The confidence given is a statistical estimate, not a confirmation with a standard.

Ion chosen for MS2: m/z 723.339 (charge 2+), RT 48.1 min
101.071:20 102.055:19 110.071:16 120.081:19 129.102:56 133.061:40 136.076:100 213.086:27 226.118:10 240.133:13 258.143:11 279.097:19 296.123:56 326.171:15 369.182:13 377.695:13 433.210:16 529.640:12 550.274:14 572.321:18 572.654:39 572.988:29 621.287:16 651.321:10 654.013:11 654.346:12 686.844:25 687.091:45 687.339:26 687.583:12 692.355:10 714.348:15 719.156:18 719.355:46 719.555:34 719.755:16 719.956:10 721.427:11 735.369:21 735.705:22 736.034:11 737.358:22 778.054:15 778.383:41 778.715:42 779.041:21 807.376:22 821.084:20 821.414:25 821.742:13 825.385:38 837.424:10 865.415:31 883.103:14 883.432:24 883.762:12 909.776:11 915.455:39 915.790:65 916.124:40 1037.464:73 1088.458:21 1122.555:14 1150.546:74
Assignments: immonium Y 136.08; b11+ 1150.55; b10+ 1037.46; y2+ 296.12; y1+ 133.06; b8+ 825.39; b8-H2O+ 807.38; immonium Q 101.07; y2-NH3+ 279.10; y5+ 621.29; immonium H 110.07; int PDI 326.17; b5+ 550.27; a11+ 1122.56; b6+ 651.32
Peptide call: HNIGQTSSPDIYN (confidence 99%)
Mods: none | Formula: C61H92N18O23 | Monoisotopic mass: 1444.6583 Da | Bonds covered: 6 of 12 | Observed mass: 1444.663 Da | Specificity: one end was not made by the enzyme | Order not shown by the fragments: H1-Q5, P9-D10

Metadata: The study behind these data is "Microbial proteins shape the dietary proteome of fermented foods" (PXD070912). Conditions of this sample: material: tempeh; extract: SDS lysate, S-Trap tryptic peptides. Protein digestion was performed with trypsin. The measurements used Orbitrap Exploris 480 as the mass spectrometer and HCD for fragmentation.